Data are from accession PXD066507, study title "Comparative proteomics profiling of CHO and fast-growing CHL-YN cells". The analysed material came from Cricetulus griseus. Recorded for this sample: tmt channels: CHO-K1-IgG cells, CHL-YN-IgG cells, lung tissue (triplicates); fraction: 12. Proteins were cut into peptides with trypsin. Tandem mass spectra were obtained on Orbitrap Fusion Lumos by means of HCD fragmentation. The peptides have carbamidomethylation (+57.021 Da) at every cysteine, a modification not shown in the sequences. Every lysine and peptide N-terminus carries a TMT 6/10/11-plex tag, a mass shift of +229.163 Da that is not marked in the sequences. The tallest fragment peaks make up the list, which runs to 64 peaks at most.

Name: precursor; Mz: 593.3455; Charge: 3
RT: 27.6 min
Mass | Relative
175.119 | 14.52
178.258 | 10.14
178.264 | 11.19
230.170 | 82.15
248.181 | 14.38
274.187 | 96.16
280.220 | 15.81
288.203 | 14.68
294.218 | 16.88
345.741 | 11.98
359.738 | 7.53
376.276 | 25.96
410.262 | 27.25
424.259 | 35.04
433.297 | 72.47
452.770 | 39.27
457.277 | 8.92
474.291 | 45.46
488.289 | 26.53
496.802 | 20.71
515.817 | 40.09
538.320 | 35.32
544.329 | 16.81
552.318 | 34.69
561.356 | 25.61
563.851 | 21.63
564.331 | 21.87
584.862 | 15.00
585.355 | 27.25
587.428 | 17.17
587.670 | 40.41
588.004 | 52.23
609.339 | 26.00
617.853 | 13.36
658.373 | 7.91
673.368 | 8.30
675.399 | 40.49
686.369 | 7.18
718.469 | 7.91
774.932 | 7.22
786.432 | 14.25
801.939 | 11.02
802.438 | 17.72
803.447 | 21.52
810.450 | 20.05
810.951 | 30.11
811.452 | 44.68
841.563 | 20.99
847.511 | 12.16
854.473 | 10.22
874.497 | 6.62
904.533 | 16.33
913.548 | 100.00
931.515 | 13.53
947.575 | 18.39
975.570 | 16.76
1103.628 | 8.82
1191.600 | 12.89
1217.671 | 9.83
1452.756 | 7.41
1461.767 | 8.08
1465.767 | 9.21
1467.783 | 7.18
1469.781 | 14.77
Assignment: KMEGAQNQGK
Reliability: very high
Modifications: only the fixed ones
Molecular formula: C67[13C]12H135N18[15N]3O22S
Calculated monoisotopic mass: 1777.0125 Da
Explained intensity: 47%
Backbone bonds with an ion: 9 of 9
Neutral mass: 1777.015 Da
Order taken from the database: none
Fragment ions:
  230.170 whole tag
  294.218 b1++
  359.738 b2++
  376.276 y1
  424.259 b3++
  433.297 y2
  452.770 b4++
  488.289 b5++
  544.329 y3-NH3
  552.318 b6++
  561.356 y3
  587.428 b1
  587.670 prec-NH3+++
  588.004 prec-NH3+++ isotope
  609.339 b7++
  658.373 y4-NH3
  673.368 b8++
  675.399 y4
  718.469 b2
  786.432 y5-NH3
  847.511 b3
  874.497 y6
  904.533 b4
  931.515 y7
  947.575 a5
  975.570 b5
  1103.628 b6
  1191.600 y9
  1217.671 b7